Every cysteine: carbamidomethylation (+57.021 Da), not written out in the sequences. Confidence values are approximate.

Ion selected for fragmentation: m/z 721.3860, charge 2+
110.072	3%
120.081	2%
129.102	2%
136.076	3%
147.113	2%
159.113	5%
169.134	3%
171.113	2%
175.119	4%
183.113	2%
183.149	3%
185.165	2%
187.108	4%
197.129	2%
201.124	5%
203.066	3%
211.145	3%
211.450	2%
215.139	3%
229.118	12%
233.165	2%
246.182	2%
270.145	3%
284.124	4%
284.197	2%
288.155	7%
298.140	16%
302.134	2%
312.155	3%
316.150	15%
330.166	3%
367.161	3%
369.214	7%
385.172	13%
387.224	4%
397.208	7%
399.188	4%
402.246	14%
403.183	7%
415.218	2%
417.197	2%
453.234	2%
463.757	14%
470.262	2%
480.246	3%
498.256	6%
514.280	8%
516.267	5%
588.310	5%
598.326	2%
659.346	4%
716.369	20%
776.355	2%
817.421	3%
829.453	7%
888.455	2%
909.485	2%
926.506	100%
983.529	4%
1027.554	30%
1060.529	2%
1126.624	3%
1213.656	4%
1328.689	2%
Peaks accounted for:
ion	m/z
y1	175.119
y4	402.246
y6	588.310
y7	659.346
y8	716.369
y9	829.453
y10	926.506
y10(2+)	463.757
y11	1027.554
y11(2+)	514.280
y12	1126.624
y13	1213.656
y14	1328.689
b2	229.118
b3	316.150
b4	415.218
b5	516.267
y10-NH3	909.485
y13-H2O(2+)	598.326
b3-H2O	298.140
b4-H2O	397.208
b5-H2O	498.256
a2	201.124
a3	288.155
a4	387.224
SV-CO internal	159.113
LG internal	171.113
PL-CO internal	183.149
SV internal	187.108
DS internal	203.066
PL internal	211.145
DSV-H2O internal	284.124
DSV internal	302.134
TPLG internal	369.214
DSVT internal	403.183
First choice: IDSVTPLGAADAGVR, probability 0.99
Modifications: none | Calculated mass: 1440.7573 Da | Share of listed intensity explained: 81% | Source protein: Riboflavin synthase (ribC, Q0K7U5) | Taxon: Cupriavidus necator | Observed mass: 1440.757 Da | Residues the ladder does not order: A10-D11, A12-V14

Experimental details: Organism of origin: Cupriavidus necator H16. Sample conditions: strain: H16 (DSM 428); genome: GCA_000009285.2; material: whole cells; setting: chemostat steady state; medium: minimal medium, ammonium limitation (fructose carbon source); dilution rate: 0.25 per hour. Cleavage enzyme: trypsin. The mass spectrometer used was Q Exactive HF, with HCD as the fragmentation method.